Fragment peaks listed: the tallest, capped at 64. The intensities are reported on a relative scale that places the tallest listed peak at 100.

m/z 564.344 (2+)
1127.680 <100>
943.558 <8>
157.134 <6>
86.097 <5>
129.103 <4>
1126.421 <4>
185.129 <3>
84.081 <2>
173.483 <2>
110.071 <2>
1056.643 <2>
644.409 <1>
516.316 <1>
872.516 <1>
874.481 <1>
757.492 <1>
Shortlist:
1. ALADLKKAQGI, probability 0.99
Modifications: none
Molecular formula: C50H90N14O15
Theoretical neutral mass: 1126.6710 Da
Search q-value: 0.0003
Species: Homo sapiens
Precursor neutral mass: 1126.673 Da
Stretches of unproven order: K7-I11
Assignments: 84.081 (immonium K-NH3), 86.097 (immonium L/I), 157.134 (a2), 185.129 (b2), 516.316 (y5), 644.409 (y6), 757.492 (y7), 872.516 (y8), 943.558 (y9), 1056.643 (y10), 1127.680 (prec)

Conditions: Biological source: Homo sapiens. Recorded for this sample: run type: fraction series; strain: SK-N-MC expressing HLA-A*02:01; material: cells; health: Ewing sarcoma; treatment: untreated; extract: HLA class I peptides (bb7.2 immunoprecipitation); fraction: 6. Digestion: none; peptides measured without protease treatment. Instrument | Orbitrap Fusion.